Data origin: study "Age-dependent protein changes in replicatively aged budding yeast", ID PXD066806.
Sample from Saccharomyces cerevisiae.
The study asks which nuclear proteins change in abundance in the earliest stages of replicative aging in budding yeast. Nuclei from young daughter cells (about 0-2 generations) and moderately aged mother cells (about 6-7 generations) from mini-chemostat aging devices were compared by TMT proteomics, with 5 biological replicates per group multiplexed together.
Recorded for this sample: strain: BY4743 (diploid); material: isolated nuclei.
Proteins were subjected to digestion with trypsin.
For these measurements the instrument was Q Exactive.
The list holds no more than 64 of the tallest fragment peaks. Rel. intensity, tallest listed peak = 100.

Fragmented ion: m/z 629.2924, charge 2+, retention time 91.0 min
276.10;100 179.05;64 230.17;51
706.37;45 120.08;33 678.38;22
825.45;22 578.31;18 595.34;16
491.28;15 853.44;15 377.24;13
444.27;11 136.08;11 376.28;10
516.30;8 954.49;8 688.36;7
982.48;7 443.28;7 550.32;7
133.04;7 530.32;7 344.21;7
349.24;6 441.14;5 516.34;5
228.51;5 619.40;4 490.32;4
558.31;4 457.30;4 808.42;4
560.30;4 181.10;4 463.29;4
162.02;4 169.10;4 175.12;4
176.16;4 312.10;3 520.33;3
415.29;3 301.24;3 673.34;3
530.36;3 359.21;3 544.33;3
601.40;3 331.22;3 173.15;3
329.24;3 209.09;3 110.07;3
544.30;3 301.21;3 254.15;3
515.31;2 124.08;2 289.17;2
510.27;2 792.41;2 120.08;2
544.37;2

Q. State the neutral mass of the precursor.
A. Applying (m/z − 1.00728) × 2 yields 1256.570 Da.

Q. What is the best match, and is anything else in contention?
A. (+229.16)-FNSQFEPC(+57.02) (99%)

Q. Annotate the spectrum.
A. 120.08 [imm F]; 133.04 [imm C(cam)]; 179.05 [y1]; 230.17 [tag ion]; 276.10 [y2]; 349.24 [a1]; 377.24 [b1]; 463.29 [a2]; 491.28 [b2]; 550.32 [a3]; 560.30 [b3-H2O]; 578.31 [b3]; 678.38 [a4]; 688.36 [b4-H2O]; 706.37 [b4]; 825.45 [a5]; 853.44 [b5]; 954.49 [a6]; 982.48 [b6]

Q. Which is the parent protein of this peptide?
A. Myosin-3 (MYO3, P36006), residues 196 to 203.

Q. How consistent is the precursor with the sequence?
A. The m/z should be 629.2922 in theory, so the error is +0.3 ppm.

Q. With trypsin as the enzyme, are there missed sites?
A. Zero missed sites.